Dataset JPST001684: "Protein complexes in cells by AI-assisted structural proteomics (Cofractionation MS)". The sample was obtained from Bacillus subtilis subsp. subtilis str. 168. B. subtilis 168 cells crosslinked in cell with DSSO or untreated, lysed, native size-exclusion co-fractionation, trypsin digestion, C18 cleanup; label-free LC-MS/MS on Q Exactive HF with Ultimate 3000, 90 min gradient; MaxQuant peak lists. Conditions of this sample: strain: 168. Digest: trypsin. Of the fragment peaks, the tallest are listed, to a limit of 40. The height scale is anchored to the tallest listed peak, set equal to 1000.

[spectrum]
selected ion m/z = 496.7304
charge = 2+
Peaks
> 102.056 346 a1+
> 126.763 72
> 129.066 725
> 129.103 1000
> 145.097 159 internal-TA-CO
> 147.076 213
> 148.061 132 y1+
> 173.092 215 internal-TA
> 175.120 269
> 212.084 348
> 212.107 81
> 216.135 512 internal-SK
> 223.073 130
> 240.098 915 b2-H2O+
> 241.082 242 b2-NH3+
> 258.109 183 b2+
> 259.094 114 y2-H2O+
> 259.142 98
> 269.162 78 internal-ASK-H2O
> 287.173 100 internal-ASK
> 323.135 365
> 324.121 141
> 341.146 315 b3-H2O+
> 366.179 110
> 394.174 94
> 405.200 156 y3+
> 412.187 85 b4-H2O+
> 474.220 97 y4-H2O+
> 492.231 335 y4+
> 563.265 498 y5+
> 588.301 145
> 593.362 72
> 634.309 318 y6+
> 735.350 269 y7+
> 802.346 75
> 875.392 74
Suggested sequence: EQTAASKEE 99%
Elemental formula: C39H65N11O19
Backbone bonds with an ion: 6 of 8
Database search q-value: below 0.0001
Protein: Uncharacterized membrane protein YceF (yceF, O34447)
Precursor neutral mass: 991.446 Da
Residues whose order the peaks leave open: E1-Q2, K7-E8